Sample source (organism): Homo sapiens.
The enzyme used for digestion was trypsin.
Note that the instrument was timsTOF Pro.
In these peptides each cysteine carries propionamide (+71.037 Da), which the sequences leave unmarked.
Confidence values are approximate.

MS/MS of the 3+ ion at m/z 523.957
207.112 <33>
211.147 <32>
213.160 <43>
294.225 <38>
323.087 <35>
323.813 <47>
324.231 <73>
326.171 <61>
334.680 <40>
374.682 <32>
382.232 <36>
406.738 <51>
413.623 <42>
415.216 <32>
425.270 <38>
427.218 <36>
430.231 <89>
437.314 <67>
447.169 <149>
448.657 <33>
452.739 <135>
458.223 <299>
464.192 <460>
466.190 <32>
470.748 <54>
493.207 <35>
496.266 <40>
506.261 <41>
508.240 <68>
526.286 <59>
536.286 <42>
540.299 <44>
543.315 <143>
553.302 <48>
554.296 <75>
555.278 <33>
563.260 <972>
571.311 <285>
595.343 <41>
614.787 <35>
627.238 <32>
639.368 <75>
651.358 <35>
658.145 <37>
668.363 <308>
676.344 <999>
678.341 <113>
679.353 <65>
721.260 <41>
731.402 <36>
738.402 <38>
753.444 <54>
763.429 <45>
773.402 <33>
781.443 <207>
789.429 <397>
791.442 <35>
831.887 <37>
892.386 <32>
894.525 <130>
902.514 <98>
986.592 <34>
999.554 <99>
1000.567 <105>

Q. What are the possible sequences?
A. LTDQLPLIIVCDR
Conf.: probable
Other contenders: none in contention

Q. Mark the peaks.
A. 676.344 [y5], 563.260 [y4], 464.192 [y3], 789.429 [y6], 668.363 [b6], 458.223 [b4], 571.311 [b5], 781.443 [b7], 447.169 [y3-NH3], 543.315 [a5], 894.525 [b8], 999.554 [y8], 902.514 [y7], 430.231 [a4], 437.314 [int(LPLI)], 553.302 [b5-H2O], 763.429 [b7-H2O], 213.160 [int(IV)]

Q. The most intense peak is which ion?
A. The ion y5 gives the peak at m/z 676.344; it corresponds to the last 5 residues (IVCDR), charge 1+.